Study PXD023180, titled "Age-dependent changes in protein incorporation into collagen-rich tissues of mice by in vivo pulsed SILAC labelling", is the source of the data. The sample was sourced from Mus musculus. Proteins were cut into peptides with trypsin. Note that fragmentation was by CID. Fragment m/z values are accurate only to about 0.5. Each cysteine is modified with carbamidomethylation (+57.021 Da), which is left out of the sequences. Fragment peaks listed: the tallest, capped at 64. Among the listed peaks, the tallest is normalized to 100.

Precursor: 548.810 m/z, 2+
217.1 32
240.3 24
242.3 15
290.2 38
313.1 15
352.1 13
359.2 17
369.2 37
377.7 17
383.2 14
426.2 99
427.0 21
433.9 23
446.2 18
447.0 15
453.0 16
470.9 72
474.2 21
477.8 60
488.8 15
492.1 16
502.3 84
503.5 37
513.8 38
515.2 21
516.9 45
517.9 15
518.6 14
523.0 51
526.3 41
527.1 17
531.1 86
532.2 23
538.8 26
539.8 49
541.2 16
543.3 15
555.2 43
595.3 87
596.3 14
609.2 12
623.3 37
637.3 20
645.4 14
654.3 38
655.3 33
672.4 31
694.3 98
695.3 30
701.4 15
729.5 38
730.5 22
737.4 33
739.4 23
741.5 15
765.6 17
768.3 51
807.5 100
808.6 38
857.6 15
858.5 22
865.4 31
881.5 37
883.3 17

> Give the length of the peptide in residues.
Residue count: 10.

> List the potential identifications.
AAM[Oxidation]IVNQLSK[Label:13C(6)] - secure

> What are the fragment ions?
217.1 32 ?
240.3 24 y2
242.3 15 ?
290.2 38 b3
313.1 15 ?
352.1 13 ?
359.2 17 ?
369.2 37 ?
377.7 17 ?
383.2 14 ?
426.2 99 ?
427.0 21 ?
433.9 23 ?
446.2 18 ?
447.0 15 ?
453.0 16 ?
470.9 72 ?
474.2 21 ?
477.8 60 y8++
488.8 15 ?
492.1 16 ?
502.3 84 b5
503.5 37 ?
513.8 38 ?
515.2 21 ?
516.9 45 ?
517.9 15 ?
518.6 14 ?
523.0 51 ?
526.3 41 ?
527.1 17 ?
531.1 86 ?
532.2 23 ?
538.8 26 ?
539.8 49 p-H2O++
541.2 16 ?
543.3 15 ?
555.2 43 ?
595.3 87 y5
596.3 14 y5 13C
609.2 12 ?
623.3 37 ?
637.3 20 ?
645.4 14 ?
654.3 38 ?
655.3 33 ?
672.4 31 ?
694.3 98 y6
695.3 30 y6 13C
701.4 15 ?
729.5 38 ?
730.5 22 ?
737.4 33 ?
739.4 23 ?
741.5 15 ?
765.6 17 ?
768.3 51 ?
807.5 100 y7
808.6 38 y7 13C
857.6 15 ?
858.5 22 ?
865.4 31 ?
881.5 37 ?
883.3 17 ?

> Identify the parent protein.
Junction plakoglobin (Jup, Q02257), residues 162 to 171.